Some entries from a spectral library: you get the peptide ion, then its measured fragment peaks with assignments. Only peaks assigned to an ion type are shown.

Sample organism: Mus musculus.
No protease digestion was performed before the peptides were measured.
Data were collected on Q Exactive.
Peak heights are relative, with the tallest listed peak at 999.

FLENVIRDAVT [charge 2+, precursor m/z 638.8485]
120.067 [135] [y1]
120.081 [999] [imm F]
201.123 [97] [y2-H2O]
215.139 [63] [int LE-CO]
219.132 [50] [y2]
233.164 [689] [a2]
243.133 [43] [int LE]
261.159 [311] [b2]
343.163 [18] [int ENV]
357.175 [26] [int LEN]
390.200 [49] [b3]
504.242 [19] [b4]
561.300 [118] [y5]
575.317 [21] [a5]
586.285 [25] [b5-NH3]
603.310 [79] [b5]
674.385 [313] [y6]
773.453 [96] [y7]
887.494 [347] [y8]
970.497 [26] [b8-NH3]
987.525 [437] [b8]
998.523 [75] [y9-H2O]
999.504 [69] [y9-NH3]
1016.537 [497] [y9]
1058.559 [358] [b9]
1129.611 [64] [y10]
1157.613 [99] [b10]
Confidence: almost certain, 99%

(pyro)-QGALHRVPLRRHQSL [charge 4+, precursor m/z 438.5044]
101.071 [12] [imm Q]
110.071 [71] [imm H]
112.087 [11] [imm R-NH3]
132.102 [12] [y1]
141.066 [12] [a2]
169.061 [13] [b2]
434.247 [31] [precursor-NH3++++]
503.799 [55] [y8++]
646.340 [46] [b6]
1105.651 [58] [y9]
1261.762 [67] [y10]
1381.788 [67] [y11-NH3]
1398.818 [514] [y11]
1582.945 [112] [y13]
1639.957 [150] [y14]
1750.989 [999] [precursor]
Confidence: almost certain, 99%

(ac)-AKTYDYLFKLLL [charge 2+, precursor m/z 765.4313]
120.081 [999] [imm F]
136.076 [486] [imm Y]
227.174 [66] [y2-H2O]
242.149 [148] [b2]
245.186 [97] [y2]
325.187 [107] [b3-H2O]
343.199 [89] [b3]
577.808 [32] [b9-H2O++]
621.285 [117] [b5]
634.334 [134] [b10-H2O++]
699.886 [57] [b11++]
784.366 [41] [b6]
879.427 [50] [b7-H2O]
1044.514 [218] [b8]
1172.600 [123] [b9]
1285.677 [277] [b10]
Confidence: almost certain, 98%

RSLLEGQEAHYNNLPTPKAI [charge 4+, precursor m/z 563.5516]
102.055 [25] [imm E]
110.071 [49] [imm H]
136.076 [54] [imm Y]
171.112 [17] [int PT-CO]
181.096 [12] [int PT-H2O]
186.087 [11] [int GQ]
199.107 [16] [int PT]
226.154 [114] [int PK]
297.191 [28] [int PKA]
331.234 [16] [y3]
357.223 [30] [b3]
424.255 [11] [int PTPK]
428.285 [177] [y4]
470.308 [54] [b4]
495.292 [36] [int PTPKA]
529.213 [14] [int HYNN]
529.334 [21] [y5]
599.351 [60] [b5]
608.376 [93] [y6-H2O]
626.386 [242] [y6]
656.375 [24] [b6]
747.854 [11] [b13-H2O++]
784.431 [22] [b7]
913.472 [42] [b8]
984.508 [58] [b9]
1093.580 [49] [a10]
1103.555 [13] [b10-H2O]
1121.567 [176] [b10]
1256.639 [29] [a11]
1284.630 [96] [b11]
1370.676 [39] [a12]
1381.650 [17] [b12-NH3]
1398.676 [349] [b12]
1484.719 [205] [a13]
1495.692 [109] [b13-NH3]
1512.714 [999] [b13]
1597.810 [20] [a14]
1625.804 [67] [b14]
Confidence: almost certain, 99%

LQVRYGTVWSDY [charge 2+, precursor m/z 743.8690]
101.071 [152] [imm Q]
136.075 [835] [imm Y]
159.091 [872] [imm W]
182.081 [506] [y1]
225.122 [77] [b2-NH3]
242.149 [251] [b2]
279.096 [52] [y2-H2O]
297.107 [287] [y2]
371.133 [70] [int WSD-H2O]
384.137 [107] [y3]
389.143 [126] [int WSD]
497.318 [88] [b4]
570.213 [113] [y4]
595.817 [56] [b10++]
644.322 [64] [b11-H2O++]
660.378 [56] [b5]
687.332 [53] [y11++]
717.396 [52] [b6]
735.362 [77] [precursor-NH3++]
818.448 [194] [b7]
917.520 [999] [b8]
1075.603 [360] [a9]
1103.598 [684] [b9]
1146.518 [61] [y9]
1190.623 [141] [b10]
1245.596 [143] [y10]
1305.672 [209] [b11]
Confidence: almost certain, 99%